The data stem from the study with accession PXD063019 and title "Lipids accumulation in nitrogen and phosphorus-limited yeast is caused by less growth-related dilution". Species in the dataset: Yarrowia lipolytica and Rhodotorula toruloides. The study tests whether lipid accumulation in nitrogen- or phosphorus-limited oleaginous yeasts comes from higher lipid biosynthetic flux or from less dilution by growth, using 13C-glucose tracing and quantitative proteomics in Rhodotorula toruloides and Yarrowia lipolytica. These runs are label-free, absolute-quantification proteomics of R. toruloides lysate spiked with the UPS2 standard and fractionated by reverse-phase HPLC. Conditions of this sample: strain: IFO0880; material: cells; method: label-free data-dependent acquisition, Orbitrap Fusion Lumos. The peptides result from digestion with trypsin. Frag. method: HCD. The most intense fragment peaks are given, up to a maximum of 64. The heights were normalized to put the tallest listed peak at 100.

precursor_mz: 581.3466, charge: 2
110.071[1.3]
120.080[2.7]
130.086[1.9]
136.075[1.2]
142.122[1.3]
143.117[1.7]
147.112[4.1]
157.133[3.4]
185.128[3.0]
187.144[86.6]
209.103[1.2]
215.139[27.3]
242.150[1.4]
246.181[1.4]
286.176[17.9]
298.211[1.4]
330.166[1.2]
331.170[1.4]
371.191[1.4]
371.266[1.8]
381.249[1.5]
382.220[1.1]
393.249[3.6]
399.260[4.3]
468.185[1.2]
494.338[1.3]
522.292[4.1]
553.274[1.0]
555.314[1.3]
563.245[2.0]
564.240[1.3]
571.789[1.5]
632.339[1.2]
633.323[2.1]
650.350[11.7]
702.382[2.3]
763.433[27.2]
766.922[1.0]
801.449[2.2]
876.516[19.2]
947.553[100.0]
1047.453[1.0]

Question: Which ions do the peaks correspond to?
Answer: 147.112 y1 | 246.181 y2 | 393.249 y3 | 522.292 y4 | 650.350 y5 | 763.433 y6 | 382.220 y6++ | 876.516 y7 | 947.553 y8 | 215.139 b2 | 286.176 b3 | 399.260 b4 | 130.086 y1-NH3 | 632.339 y5-H2O | 633.323 y5-NH3 | 381.249 b4-H2O | 494.338 b5-H2O | 187.144 a2 | 371.266 a4 | 157.133 internal IA-CO | 185.128 internal IA | 242.150 internal LQ | 298.211 internal IAL | 371.191 internal LQE | 120.080 imm F

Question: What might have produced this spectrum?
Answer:
1. TIALLQEFVK	secure, 99%

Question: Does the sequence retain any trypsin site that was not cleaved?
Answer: None present.

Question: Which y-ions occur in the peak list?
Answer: y1, y2, y3, y4, y5, y6, y7 and y8.

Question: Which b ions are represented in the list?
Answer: b2, b3 and b4.